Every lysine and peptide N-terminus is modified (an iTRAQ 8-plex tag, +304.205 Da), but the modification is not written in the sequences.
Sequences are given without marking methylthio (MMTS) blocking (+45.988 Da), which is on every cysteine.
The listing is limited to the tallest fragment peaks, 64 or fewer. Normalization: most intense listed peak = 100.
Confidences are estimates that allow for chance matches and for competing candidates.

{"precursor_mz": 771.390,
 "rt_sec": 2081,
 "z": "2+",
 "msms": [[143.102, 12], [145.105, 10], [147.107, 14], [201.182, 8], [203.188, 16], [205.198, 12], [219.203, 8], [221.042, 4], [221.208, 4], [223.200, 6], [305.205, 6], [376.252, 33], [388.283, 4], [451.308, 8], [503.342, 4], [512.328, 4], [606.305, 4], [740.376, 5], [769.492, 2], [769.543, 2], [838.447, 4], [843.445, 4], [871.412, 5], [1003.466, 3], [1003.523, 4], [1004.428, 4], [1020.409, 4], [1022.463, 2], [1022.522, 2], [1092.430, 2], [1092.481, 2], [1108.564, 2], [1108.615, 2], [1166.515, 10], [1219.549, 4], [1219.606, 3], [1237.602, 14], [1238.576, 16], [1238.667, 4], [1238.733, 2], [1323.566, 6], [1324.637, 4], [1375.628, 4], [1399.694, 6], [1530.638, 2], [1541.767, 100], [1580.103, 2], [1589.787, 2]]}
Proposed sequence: AYGGSMCAK
Conf.: very strong, 99%
Elemental formula: C51[13C]14H108N16[15N]2O18S3
Theoretical neutral mass: 1540.7662 Da
Bonds covered: 6 of 8
Species: Homo sapiens
Annotated peaks: 451.308 y1; 1003.466 y7; 1166.515 y8; 376.252 b1; 740.376 b5; 871.412 b6; 1020.409 b7

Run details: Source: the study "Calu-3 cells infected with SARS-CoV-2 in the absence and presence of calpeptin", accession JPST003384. The sample was obtained from Homo sapiens. Digested with trypsin. The spectra were recorded on TripleTOF 5600.